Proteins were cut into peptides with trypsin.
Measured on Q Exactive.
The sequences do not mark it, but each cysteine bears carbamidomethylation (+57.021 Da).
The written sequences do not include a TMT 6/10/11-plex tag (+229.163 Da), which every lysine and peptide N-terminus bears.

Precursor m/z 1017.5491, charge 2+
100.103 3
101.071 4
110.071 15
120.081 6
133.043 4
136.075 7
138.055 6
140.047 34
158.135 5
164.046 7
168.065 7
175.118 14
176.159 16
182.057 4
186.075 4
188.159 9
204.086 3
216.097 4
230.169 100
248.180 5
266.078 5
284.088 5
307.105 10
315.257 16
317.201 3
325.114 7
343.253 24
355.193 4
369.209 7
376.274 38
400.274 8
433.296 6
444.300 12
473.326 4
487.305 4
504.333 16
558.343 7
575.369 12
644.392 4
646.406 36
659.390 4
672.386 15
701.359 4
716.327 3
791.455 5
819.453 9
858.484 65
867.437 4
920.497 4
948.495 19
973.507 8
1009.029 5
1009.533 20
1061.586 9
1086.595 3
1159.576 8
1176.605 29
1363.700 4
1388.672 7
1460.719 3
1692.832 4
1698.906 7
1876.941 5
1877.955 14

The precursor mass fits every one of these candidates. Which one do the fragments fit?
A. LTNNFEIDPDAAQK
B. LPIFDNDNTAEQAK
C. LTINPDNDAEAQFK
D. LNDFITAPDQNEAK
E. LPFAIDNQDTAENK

The peptide is LTNNFEIDPDAAQK (A). The number of matched b and y ions is 16 for A, 3 for B, 3 for C, 2 for D and 3 for E.

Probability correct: 99%
Labelled peaks: immonium Q (101.07); immonium F (120.08); internal-TN (216.10); whole tag (230.17); a1 (315.26); b1 (343.25); y1 (376.27); b2 (444.30); y2-NH3 (487.31); y2 (504.33); b3 (558.34); y3 (575.37); a4 (644.39); y4 (646.41); b4 (672.39); a5 (791.46); b5 (819.45); y6 (858.48); a6 (920.50); b6 (948.50); y7 (973.51); precursor-NH3(2+) (1009.03); b7 (1061.59); y8 (1086.60); b8-NH3 (1159.58); b8 (1176.61); b10 (1388.67)